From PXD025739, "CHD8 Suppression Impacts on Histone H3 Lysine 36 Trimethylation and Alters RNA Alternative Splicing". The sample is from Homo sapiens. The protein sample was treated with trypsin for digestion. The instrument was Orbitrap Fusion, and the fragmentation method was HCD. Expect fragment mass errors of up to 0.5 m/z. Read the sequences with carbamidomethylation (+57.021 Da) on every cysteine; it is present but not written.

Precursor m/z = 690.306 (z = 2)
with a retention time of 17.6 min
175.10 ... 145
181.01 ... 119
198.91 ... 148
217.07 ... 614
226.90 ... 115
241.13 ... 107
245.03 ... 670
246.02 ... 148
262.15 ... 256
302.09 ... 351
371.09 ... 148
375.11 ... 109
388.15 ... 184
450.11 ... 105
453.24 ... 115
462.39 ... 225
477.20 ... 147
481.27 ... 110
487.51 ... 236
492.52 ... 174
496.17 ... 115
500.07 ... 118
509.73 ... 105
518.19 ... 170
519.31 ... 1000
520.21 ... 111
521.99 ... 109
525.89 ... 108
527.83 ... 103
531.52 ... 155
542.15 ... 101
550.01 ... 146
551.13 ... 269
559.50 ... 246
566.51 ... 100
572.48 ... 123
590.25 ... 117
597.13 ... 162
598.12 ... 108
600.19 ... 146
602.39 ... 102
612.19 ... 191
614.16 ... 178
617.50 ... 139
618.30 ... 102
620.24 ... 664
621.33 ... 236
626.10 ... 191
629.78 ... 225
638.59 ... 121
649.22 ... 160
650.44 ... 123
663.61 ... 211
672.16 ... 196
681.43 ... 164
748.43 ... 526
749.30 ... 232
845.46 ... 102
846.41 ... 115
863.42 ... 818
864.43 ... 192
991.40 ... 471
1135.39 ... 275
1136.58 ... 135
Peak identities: y1+ = 175.10, a2+ = 217.07, b2+ = 245.03, y2+ = 262.15, b3+ = 302.09, b4-H2O+ = 371.09, y3+ or y7++ = 375.11, y4+ = 462.39, b5-NH3+ = 500.07, y5+ = 519.31, y5+ isotope = 520.21, b6-H2O+ = 614.16, y6+ = 620.24, y6+ isotope = 621.33, prec-H2O++ = 681.43, y7+ = 748.43, y7+ isotope = 749.30, y8-NH3+ = 846.41, y8+ = 863.42, y8+ isotope = 864.43, y9+ = 991.40, y11+ = 1135.39, y11+ isotope = 1136.58
Peptide call: DEGSQDQTGSLSR
Estimated probability: 99%
Mods: none
Explained intensity: 57%
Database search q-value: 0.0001
Neutral mass: 1378.597 Da
Residues whose order the peaks leave open: D1-E2, S10-L11